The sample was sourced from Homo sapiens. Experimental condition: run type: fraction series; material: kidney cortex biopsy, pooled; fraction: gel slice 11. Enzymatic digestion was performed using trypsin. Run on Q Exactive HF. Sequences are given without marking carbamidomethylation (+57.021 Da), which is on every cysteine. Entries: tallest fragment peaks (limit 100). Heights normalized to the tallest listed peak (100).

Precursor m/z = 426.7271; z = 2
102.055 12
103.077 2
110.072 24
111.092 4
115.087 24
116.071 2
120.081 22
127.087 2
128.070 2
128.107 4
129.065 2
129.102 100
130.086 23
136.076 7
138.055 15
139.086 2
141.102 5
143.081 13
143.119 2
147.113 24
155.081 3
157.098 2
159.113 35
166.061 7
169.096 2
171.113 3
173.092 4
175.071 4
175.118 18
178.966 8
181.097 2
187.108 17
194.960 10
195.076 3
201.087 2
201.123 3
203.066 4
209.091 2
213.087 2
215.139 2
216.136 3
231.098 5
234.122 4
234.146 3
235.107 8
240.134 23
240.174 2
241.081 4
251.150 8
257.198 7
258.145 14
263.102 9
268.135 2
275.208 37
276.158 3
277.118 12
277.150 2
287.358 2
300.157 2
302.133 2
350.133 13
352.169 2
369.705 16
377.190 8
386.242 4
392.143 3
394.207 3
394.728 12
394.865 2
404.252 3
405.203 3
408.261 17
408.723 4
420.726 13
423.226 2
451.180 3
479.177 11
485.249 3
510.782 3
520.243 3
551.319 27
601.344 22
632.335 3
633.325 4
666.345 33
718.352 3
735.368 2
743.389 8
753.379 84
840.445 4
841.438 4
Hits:
1) VSDFEKK: 99%
Theoretical neutral mass: 851.4389 Da
Explained intensity: 53%
Cleavages seen: 6 of 6
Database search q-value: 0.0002
Source protein: Optineurin (OPTN, Q96CV9)
Taxon: Homo sapiens
Measured neutral mass: 851.440 Da
Peak identities: y1+ at 147.113, y2+ at 275.208, y3+ at 404.252, y4+ at 551.319, y5+ at 666.345, y6+ at 753.379, y6++ at 377.190, b2+ at 187.108, b3+ at 302.133, y1-H2O+ at 129.102, y1-NH3+ at 130.086, y2-H2O+ at 257.198, y3-H2O+ at 386.242, y6-H2O+ at 735.368, b2-H2O+ at 169.096, a2+ at 159.113, int SDF at 350.133, int DFE at 392.143, int SDFE at 479.177, int DFEK at 520.243, imm E at 102.055, imm F at 120.081